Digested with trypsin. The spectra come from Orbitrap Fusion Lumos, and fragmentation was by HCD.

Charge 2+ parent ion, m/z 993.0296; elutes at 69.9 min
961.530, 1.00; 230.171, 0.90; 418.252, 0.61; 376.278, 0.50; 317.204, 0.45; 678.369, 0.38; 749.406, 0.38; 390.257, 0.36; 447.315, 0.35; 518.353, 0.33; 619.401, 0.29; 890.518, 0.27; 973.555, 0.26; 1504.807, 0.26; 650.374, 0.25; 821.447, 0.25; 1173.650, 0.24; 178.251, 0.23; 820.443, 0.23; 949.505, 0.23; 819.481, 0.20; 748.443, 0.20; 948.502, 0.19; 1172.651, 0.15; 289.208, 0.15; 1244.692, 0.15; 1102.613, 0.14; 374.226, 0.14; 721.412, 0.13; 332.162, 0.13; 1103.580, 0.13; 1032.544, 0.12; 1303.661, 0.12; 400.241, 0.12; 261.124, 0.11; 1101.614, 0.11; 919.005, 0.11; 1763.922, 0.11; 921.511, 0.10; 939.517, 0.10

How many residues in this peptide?
The peptide is 15 residues long.

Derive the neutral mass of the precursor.
1984.045 Da, the result of (m/z minus 1.00728) times 2.

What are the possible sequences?
* (tmt)-STPYAAQM(ox)AAETAAK(tmt) (almost certain, 99%)

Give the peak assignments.
230.171 is whole tag | 418.252 is b2 | 376.278 is y1 | 317.204 is b1 | 678.369 is b4 | 749.406 is b5 | 390.257 is a2 | 447.315 is y2 | 518.353 is y3 | 619.401 is y4 | 890.518 is y7 | 973.555 is y8-CH4SO | 650.374 is a4 | 820.443 is b6 | 949.505 is b7 isotope | 819.481 is y6 | 748.443 is y5 | 948.502 is b7 | 1172.651 is y10-CH4SO | 289.208 is a1 | 1102.613 is y9-CH4SO isotope | 721.412 is a5 | 332.162 is internal PYA | 400.241 is b2-H2O | 261.124 is internal PY | 1101.614 is y9-CH4SO

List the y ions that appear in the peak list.
y1, y2, y3, y4, y5, y6 and y7.

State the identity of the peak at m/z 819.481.
The signal at m/z 819.481 corresponds to y6, namely the last 6 residues (AETAAK), charge 1+.